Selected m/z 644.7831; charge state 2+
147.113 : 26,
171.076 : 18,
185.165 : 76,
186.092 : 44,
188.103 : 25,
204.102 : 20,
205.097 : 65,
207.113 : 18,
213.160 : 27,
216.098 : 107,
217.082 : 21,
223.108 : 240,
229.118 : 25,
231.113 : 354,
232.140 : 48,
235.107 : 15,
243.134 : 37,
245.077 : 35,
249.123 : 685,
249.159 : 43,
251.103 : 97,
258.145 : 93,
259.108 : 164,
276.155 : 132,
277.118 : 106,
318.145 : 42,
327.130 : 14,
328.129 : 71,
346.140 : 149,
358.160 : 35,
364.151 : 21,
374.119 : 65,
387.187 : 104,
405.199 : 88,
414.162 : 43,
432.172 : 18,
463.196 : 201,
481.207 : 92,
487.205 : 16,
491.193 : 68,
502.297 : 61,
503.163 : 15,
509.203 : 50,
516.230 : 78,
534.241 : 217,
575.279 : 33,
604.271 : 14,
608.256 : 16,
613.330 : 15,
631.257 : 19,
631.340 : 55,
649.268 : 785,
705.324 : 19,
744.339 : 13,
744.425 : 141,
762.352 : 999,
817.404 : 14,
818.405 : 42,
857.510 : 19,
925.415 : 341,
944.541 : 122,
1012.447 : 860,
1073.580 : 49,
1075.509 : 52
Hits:
1. EFSYLDEEEK - almost certain, 99%
Calculated monoisotopic mass: 1287.5507 Da | Error: +0.8 ppm | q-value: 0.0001 | Protein: DnaJ homolog subfamily C member 2 (Dnajc2, P54103) | Location: 226-235 | Species: Mus musculus | Precursor neutral mass: 1287.552 Da | Residues whose order the peaks leave open: E1-F2
Assignments: y1 = 147.113; FS-CO internal = 207.113; DE-CO internal = 217.082; SY-CO internal = 223.108; LD internal = 229.118; FS internal = 235.107; DE internal = 245.077; a2 = 249.123; SY internal = 251.103; y2-H2O = 258.145; b2-H2O = 259.108; y2 = 276.155; b2 = 277.118; b3-H2O = 346.140; LDE internal = 358.160; b3 = 364.151; DEE internal = 374.119; y3-H2O = 387.187; y3 = 405.199; LDEE internal = 487.205; DEEE internal = 503.163; b4-H2O = 509.203; y4-H2O = 516.230; y4 = 534.241; y5-H2O = 631.257; y5 = 649.268; y6-H2O = 744.339; y6 = 762.352; y7 = 925.415; y8 = 1012.447

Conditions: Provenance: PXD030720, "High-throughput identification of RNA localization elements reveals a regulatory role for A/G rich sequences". The sample originates from Mus musculus. Sample conditions: material: RNA pull-down eluate from differentiated neuronal cell lysate; extract: desthiobiotinylated RNA affinity purification. Proteins were cut into peptides with trypsin. What were the spectra measured on? Q Exactive HF. Where isotope peaks gave a fragment's charge, it was converted to its singly charged m/z.